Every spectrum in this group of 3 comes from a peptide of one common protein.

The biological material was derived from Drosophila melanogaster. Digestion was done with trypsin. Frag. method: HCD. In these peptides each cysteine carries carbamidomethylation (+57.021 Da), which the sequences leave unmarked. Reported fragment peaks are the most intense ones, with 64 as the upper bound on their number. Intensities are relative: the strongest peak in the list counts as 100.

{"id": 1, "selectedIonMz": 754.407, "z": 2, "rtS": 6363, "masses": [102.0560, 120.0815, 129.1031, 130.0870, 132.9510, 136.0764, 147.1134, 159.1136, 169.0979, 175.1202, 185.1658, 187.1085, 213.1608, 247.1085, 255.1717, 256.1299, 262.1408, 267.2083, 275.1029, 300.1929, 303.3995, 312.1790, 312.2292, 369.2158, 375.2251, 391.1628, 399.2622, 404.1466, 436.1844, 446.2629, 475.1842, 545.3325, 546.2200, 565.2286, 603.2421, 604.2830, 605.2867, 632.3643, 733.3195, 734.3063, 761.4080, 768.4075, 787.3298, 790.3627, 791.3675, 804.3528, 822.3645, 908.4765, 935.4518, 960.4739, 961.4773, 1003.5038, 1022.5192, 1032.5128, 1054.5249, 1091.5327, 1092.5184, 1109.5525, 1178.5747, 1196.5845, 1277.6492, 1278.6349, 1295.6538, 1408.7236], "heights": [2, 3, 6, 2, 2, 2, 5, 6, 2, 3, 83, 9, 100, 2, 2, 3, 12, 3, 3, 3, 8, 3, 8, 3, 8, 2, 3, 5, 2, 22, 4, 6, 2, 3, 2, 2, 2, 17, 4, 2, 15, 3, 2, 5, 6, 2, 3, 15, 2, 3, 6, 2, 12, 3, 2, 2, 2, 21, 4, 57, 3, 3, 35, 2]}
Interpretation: VLVSSNFESVALDK
Confidence: 99%
Explained peaks: 213.16 is b2+, 185.17 is a2+, 1196.58 is y11+, 1295.65 is y12+, 446.26 is y4+, 1109.55 is y10+, 632.36 is y6+, 761.41 is y7+, 908.48 is y8+, 262.14 is y2+, 1022.52 is y9+, 187.11 is int(VS), 312.23 is b3+, 375.23 is y3+, 129.10 is y1-H2O+, 545.33 is y5+, 159.11 is int(VS-CO), 147.11 is y1+, 1178.57 is y11-H2O+, 300.19 is int(LVS), 120.08 is immonium F, 1278.63 is y12-NH3+, 399.26 is b4+, 1277.65 is y12-H2O+, 130.09 is y1-NH3+, 436.18 is int(SSNF), 1091.53 is y10-H2O+, 102.06 is immonium E, 169.10 is int(VS-H2O), 1092.52 is y10-NH3+, 391.16 is int(NFE)

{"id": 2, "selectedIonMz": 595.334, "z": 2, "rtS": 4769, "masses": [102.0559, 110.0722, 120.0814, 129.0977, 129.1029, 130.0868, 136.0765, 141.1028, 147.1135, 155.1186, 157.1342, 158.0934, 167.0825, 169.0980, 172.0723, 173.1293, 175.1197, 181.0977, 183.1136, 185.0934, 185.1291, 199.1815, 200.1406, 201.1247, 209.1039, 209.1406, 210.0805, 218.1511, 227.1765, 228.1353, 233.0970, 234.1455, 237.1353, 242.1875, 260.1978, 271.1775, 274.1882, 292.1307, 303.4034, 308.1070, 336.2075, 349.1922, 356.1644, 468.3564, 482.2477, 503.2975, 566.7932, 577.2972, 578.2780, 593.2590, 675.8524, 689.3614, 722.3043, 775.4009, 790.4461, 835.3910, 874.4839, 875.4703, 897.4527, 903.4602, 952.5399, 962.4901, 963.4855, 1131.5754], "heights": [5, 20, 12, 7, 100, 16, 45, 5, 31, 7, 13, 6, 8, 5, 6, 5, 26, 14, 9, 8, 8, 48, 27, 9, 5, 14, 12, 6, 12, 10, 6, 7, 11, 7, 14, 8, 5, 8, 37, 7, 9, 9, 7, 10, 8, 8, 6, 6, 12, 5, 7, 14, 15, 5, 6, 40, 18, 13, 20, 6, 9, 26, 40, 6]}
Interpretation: LIKLEEDMAK
Confidence: 90%
Explained peaks: 129.10 is y1-H2O+, 199.18 is a2+, 835.39 is y7+, 963.49 is y8+, 147.11 is y1+, 200.14 is y2-H2O+, 130.09 is y1-NH3+, 722.30 is y6+, 227.18 is b2+, 468.36 is b4+, 201.12 is y2-NH3+, 349.19 is y3+, 482.25 is y8++, 218.15 is y2+, 593.26 is y5+, 102.06 is immonium E

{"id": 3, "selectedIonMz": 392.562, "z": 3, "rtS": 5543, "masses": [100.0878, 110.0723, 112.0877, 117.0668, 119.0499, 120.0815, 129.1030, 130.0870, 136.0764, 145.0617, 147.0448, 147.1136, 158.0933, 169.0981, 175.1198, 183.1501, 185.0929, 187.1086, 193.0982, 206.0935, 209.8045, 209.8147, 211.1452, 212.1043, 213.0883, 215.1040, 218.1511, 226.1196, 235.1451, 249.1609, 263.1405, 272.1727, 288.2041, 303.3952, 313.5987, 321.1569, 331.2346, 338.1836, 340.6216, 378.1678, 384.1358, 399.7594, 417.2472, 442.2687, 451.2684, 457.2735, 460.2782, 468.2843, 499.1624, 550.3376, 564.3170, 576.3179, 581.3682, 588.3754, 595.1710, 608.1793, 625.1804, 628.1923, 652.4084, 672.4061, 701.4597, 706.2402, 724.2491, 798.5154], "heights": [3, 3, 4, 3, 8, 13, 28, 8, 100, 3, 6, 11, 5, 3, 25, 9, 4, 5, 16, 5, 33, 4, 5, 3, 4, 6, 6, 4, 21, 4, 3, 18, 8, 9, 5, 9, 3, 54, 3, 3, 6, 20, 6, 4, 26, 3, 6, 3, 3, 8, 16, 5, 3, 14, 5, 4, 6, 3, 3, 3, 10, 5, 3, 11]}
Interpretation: YVDPLKEIAK
Confidence: 99%
Explained peaks: 136.08 is immonium Y, 129.10 is y1-H2O+, 235.15 is a2+, 399.76 is y7++, 588.38 is y5+, 798.52 is y7+, 147.11 is y1+, 701.46 is y6+, 130.09 is y1-NH3+, 218.15 is y2+, 460.28 is y4+, 442.27 is y4-H2O+, 263.14 is b2+, 378.17 is b3+, 581.37 is int(PLKEI), 457.27 is y8++, 468.28 is int(PLKE), 652.41 is int(PLKEIA), 331.23 is y3+

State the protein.
Protein disulfide-isomerase (Pdi, P54399).

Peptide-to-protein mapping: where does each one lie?
YVDPLKEIAK (271-280), LIKLEEDMAK (317-326), VLVSSNFESVALDK (371-384).

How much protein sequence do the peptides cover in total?
Together they cover 34 out of 496 residues (7%).